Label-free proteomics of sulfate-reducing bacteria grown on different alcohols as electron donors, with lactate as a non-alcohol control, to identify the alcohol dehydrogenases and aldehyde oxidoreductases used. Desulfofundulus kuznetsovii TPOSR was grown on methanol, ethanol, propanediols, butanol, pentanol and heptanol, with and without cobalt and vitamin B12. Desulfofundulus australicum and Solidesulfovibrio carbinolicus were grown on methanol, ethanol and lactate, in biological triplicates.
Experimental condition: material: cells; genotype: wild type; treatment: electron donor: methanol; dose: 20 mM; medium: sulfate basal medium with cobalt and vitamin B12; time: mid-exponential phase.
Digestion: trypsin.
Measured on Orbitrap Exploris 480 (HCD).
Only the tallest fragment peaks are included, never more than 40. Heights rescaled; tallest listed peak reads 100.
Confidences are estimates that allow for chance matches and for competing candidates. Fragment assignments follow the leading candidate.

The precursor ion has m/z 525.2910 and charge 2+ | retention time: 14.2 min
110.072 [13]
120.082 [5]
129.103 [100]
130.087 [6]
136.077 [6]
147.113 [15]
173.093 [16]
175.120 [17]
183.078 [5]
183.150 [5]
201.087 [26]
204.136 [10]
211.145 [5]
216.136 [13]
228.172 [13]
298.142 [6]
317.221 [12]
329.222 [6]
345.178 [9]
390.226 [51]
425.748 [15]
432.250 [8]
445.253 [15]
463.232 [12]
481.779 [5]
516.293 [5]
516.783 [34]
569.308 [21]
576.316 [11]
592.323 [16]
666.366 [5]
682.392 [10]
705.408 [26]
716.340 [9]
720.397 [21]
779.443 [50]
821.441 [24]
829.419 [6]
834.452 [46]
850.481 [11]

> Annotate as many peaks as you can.
| m/z | ion |
|---|---|
| 175.120 | y1 |
| 445.253 | y4 |
| 592.323 | y5 |
| 705.408 | y6 |
| 834.452 | y7 |
| 481.779 | y8++ |
| 216.136 | b2 |
| 345.178 | b3 |
| 516.293 | parent-H2O++ |
| 516.783 | parent-NH3++ |
| 120.082 | Imm-F |

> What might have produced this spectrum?
SKELFAQAR (0.99)

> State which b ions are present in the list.
b2 and b3.

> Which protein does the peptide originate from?
Glutamate-1-semialdehyde 2,1-aminomutase (hemL, A0A1M6L7K0, Desulfofundulus thermosubterraneus), residues 6 to 14.

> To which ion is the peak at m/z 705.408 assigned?
Peak at m/z 705.408, assigned y6: the last 6 residues (LFAQAR), charge 1+.

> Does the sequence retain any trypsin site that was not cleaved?
1; cleavage was missed after K2.